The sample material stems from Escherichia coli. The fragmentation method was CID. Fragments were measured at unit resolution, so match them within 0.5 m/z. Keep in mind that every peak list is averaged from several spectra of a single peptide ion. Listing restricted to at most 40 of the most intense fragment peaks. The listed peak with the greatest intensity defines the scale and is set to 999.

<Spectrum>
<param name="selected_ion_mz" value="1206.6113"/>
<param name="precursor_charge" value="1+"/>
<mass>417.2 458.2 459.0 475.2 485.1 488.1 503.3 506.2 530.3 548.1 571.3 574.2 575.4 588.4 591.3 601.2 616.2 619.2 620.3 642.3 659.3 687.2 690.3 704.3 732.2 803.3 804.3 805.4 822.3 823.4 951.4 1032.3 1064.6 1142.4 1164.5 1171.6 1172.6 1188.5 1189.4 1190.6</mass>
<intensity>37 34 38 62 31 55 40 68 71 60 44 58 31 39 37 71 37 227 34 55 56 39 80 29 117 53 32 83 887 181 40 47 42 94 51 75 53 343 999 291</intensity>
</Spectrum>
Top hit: AAIEYAIANDR, very high
PTMs: none
Elemental formula: C52H83N15O18
Calculated monoisotopic mass: 1205.6041 Da
Share of listed intensity explained: 62%
Cleavages seen: 3 of 10
Protein: Isocitrate dehydrogenase [NADP] (icd, P08200)
Protein's organism: Escherichia coli
Order taken from the database: A1-E4, Y5-A6, A8-R11
Fragment matches: y7 at 822.3, b6 at 619.2, b7 at 732.2, y7-17 at 805.4, b6-18 at 601.2, precursor-18 at 1188.5, precursor-17 at 1189.4, b6 M+1 at 620.3, y7 M+1 at 823.4